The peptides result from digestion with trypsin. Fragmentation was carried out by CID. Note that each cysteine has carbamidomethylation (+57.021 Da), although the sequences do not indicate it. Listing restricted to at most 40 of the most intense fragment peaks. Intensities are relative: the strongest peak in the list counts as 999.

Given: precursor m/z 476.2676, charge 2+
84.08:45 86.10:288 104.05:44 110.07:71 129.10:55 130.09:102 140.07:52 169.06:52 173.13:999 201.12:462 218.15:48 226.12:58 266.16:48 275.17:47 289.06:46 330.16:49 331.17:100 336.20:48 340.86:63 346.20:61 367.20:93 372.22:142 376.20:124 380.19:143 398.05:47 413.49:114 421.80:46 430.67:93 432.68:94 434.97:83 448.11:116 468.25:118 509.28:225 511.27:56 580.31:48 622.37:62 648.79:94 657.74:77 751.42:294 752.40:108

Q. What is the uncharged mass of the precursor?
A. 950.521 Da; that is (m/z − 1.00728) times 2.

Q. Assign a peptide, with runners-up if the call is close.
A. {"SIELHPGAK": 0.99}

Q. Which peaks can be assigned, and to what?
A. 86.10 -> L/I immonium, 110.07 -> H immonium, 130.09 -> y(1)-NH3, 173.13 -> a(2), 201.12 -> b(2), 218.15 -> y(2), 226.12 -> int PGA, 275.17 -> y(3), 330.16 -> b(3), 367.20 -> y(7)-H2O 2+, 372.22 -> y(4), 376.20 -> y(7) 2+, 380.19 -> int ELH, 509.28 -> y(5), 580.31 -> b(5), 622.37 -> y(6), 751.42 -> y(7)